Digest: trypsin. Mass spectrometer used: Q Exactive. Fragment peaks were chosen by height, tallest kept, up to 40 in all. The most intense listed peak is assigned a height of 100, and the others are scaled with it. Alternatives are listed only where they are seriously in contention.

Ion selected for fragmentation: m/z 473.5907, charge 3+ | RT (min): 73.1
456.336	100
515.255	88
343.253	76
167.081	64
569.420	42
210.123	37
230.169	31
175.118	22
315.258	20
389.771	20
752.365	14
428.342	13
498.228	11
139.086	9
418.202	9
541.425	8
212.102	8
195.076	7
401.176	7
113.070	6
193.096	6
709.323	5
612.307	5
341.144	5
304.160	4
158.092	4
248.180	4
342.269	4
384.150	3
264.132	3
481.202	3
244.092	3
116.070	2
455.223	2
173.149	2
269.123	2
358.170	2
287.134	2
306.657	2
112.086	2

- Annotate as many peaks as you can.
  175.118 → y1
304.160 → y2
418.202 → y3
515.255 → y4
612.307 → y5
306.657 → y5^2
343.253 → b1
456.336 → b2
569.420 → b3
158.092 → y1-17
287.134 → y2-17
401.176 → y3-17
498.228 → y4-17
752.365 → y7-98
315.258 → a1
428.342 → a2
541.425 → a3
212.102 → internal PN
244.092 → internal NE
341.144 → internal PNE
112.086 → R-17 immonium
230.169 → intact tag

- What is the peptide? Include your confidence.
  [+229.1629]-LLLAS[+79.9663]PPNER (confidence 99%)